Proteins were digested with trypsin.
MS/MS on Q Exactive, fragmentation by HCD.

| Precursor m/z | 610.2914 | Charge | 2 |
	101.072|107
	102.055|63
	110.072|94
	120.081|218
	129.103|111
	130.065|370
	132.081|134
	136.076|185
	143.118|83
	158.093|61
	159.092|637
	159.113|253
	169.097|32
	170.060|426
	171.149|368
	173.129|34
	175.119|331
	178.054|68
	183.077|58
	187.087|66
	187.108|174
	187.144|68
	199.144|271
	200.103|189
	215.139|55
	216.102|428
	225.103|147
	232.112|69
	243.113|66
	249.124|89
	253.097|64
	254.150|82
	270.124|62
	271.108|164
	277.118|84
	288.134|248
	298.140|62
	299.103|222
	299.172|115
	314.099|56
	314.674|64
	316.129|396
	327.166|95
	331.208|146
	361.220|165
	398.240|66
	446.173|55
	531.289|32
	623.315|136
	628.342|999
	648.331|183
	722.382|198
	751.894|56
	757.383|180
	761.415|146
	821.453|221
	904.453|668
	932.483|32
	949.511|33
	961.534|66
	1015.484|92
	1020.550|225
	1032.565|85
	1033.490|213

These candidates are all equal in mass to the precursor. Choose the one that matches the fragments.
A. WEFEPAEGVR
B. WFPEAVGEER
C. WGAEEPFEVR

Option A. How many b and y ions match? 9 for A, 2 for B and 2 for C.

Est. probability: 0.99
Identified fragments: y6 = 628.342, y8 = 904.453, imm. W = 159.092, b2 = 316.129, y1 = 175.119, a2 = 288.134, imm. F = 120.081, y9 = 1033.490, y7 = 757.383, y3 = 331.208, y9-H2O = 1015.484, y6^2 = 314.674, imm. E = 102.055, int(EPA) = 298.140, y1-NH3 = 158.093, y5 = 531.289